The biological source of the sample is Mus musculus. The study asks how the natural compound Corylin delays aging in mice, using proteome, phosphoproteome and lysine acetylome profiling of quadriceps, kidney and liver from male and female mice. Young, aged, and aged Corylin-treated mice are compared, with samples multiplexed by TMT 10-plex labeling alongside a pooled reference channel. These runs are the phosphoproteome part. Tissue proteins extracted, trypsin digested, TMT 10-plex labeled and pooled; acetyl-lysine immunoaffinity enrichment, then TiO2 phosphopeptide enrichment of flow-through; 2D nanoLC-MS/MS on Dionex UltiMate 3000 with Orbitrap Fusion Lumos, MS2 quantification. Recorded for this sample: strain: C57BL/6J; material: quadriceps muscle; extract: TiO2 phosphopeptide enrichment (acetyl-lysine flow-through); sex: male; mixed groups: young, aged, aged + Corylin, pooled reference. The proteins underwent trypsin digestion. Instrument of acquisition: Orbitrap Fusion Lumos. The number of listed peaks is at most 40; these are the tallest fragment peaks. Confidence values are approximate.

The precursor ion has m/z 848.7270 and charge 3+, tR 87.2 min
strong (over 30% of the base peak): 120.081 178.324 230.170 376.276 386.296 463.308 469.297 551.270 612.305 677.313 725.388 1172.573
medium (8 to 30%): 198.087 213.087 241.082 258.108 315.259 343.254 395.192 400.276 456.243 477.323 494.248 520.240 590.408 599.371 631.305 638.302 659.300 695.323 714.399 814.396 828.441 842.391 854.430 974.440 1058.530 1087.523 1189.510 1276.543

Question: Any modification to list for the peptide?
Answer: Yes, the peptide has a TMT 6/10/11-plex tag on the N-terminus, trioxidation on C2, methylthio (MMTS) blocking on C13, methylthio (MMTS) blocking on C17 and a TMT 6/10/11-plex tag on K19.

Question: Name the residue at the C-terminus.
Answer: Lysine, symbol K.

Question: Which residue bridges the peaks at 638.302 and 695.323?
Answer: Difference 57.021, in line with glycine (G) (residue mass 57.021).

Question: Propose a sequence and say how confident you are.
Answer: (tmt)-LC(triox)GSGFQSIVSGC(mmts)QEIC(mmts)SK(tmt) [probable]

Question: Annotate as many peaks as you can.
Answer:
612.305	y3
376.276	y1
230.170	intact tag
551.270	b3
120.081	imm F
463.308	y2
725.388	y4
677.313	b5-H2O
343.254	b1
638.302	b4
854.430	y5
695.323	b5
494.248	b2
814.396	a6
842.391	b6
258.108	QE internal
315.259	a1

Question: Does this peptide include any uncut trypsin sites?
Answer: No, none.